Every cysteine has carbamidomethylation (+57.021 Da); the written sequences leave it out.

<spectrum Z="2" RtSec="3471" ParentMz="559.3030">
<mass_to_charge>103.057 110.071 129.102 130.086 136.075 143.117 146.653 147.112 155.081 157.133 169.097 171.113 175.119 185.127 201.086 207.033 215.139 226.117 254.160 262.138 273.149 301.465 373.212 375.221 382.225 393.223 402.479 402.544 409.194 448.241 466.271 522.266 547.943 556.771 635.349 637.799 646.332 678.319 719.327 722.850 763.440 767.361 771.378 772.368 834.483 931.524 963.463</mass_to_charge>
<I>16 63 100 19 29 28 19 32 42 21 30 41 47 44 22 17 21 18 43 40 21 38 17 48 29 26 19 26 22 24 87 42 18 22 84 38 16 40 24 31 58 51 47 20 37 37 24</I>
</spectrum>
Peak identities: 175.119 (y1); 393.223 (y3); 522.266 (y4); 635.349 (y5); 763.440 (y6); 382.225 (y6(2+)); 834.483 (y7); 931.524 (y8); 466.271 (y8(2+))
Shortlist:
1. ADPAKIEAFR - 0.99
Elemental formula: C50H80N14O15
Monoisotopic mass: 1116.5928 Da
Backbone bonds with an ion: 7 of 9
Stretches of unproven order: A1-D2, A8-F9

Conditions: Sample origin: Sus scrofa domesticus. The protease here was trypsin. Note that the data were acquired on Q Exactive HF with HCD fragmentation.